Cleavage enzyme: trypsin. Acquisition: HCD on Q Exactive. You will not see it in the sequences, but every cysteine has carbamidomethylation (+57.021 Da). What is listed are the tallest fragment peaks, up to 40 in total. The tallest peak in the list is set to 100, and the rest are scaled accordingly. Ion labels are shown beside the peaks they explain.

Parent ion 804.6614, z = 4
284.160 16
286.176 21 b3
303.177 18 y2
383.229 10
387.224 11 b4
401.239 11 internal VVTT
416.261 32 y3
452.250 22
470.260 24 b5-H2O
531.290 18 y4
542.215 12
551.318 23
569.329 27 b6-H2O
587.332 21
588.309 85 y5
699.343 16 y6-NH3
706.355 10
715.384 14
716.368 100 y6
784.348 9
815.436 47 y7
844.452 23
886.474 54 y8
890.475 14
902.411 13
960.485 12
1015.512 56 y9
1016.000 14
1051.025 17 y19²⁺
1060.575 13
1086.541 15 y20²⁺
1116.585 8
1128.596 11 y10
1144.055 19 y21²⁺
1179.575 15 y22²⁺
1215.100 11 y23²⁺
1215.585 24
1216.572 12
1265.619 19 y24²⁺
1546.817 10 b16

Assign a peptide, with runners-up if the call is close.
SVVTTVVTAADAAGRFPSQNDLEAVQGN(+0.98)IQR, near certain, 98%

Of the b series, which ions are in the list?
b3, b4 and b16.

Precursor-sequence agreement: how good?
The m/z calculates to 804.6627, so the error is -1.7 ppm.

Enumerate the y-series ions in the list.
y2, y3, y4, y5, y6, y7, y8, y9, y10, y19, y20, y21, y22, y23 and y24.

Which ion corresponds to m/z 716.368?
The peak at m/z 716.368 comes from y6, that is, the last 6 residues (QGNIQR), charge 1+.